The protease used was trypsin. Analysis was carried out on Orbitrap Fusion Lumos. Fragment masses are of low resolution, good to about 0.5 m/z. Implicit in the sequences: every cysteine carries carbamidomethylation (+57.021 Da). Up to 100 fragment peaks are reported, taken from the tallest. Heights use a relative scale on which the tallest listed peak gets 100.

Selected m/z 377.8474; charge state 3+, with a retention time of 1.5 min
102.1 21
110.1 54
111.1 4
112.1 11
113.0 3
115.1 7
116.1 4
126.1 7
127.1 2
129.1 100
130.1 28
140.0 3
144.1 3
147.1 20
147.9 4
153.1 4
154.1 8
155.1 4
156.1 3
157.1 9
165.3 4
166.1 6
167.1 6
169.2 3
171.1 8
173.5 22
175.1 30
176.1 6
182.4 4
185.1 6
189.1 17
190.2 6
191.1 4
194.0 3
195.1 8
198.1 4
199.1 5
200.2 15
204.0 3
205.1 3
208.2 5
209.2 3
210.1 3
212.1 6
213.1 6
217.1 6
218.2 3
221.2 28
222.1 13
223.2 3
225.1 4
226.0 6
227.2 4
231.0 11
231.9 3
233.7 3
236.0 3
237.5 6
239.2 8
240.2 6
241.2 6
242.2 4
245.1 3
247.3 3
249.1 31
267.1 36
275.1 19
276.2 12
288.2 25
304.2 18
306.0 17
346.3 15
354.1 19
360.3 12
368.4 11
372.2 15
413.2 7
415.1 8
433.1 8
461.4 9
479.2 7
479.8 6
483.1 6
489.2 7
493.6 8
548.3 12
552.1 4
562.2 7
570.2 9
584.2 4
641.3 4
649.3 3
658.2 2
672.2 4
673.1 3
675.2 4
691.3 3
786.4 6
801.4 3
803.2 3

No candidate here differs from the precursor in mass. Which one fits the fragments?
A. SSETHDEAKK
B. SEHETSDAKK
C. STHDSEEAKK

Answer: B, SEHETSDAKK.

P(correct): 99%
Fragment assignments: 147.1: y1 +K, 346.3: y3 +AK, 173.5: y3^2+, 548.3: y5 +SD, 649.3: y6 +T, 306.0: y8^3+ +HE, 354.1: b3 +SEH, 483.1: b4 +E, 584.2: b5 +T, 129.1: y1-H2O, 189.1: a2, 275.1: y2 or y5^2+, 372.2: p-H2O^3+, 110.1: immonium H